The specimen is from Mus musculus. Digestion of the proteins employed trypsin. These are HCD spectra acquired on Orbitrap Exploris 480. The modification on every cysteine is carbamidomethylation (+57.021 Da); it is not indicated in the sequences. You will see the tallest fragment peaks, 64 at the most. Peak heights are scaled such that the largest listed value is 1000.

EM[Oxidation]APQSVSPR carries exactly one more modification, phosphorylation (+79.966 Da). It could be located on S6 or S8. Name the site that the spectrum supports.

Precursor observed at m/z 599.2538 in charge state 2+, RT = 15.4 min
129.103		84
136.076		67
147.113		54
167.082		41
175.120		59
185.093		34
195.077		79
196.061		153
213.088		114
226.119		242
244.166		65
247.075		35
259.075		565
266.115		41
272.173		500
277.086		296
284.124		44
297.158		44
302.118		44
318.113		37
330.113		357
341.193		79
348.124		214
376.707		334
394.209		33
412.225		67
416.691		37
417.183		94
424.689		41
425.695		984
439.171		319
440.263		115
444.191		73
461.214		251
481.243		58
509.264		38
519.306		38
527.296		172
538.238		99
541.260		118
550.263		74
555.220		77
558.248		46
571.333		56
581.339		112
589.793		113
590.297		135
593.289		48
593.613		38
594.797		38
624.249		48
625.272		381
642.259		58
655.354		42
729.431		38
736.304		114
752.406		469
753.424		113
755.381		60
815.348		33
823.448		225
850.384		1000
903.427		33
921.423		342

When tested against y3 at 439.171 and y4 at 538.238, the placement at S8 holds and the placement at S6 does not. The modification resides on S8; written in full, EM[Oxidation]APQSVS[Phospho]PR.

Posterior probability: 99%
Ions assigned: 175.120 y1, 272.173 y2, 439.171 y3, 538.238 y4, 625.272 y5, 850.384 y7, 425.695 y7++, 921.423 y8, 461.214 y8++, 277.086 b2, 348.124 b3, 341.193 y3-H3PO4, 440.263 y4-H3PO4, 527.296 y5-H3PO4, 655.354 y6-H3PO4, 736.304 y6-NH3, 752.406 y7-H3PO4, 376.707 y7-H3PO4++, 416.691 y7-H2O++, 417.183 y7-NH3++, 823.448 y8-H3PO4, 412.225 y8-H3PO4++, 213.088 b2-CH4SO, 259.075 b2-H2O, 284.124 b3-CH4SO, 330.113 b3-H2O, 555.220 b5-H2O, 642.259 b6-H2O, 550.263 precursor-H3PO4++, 226.119 internal-PQ, 297.158 internal-APQ, 444.191 internal-M[Oxidation]APQ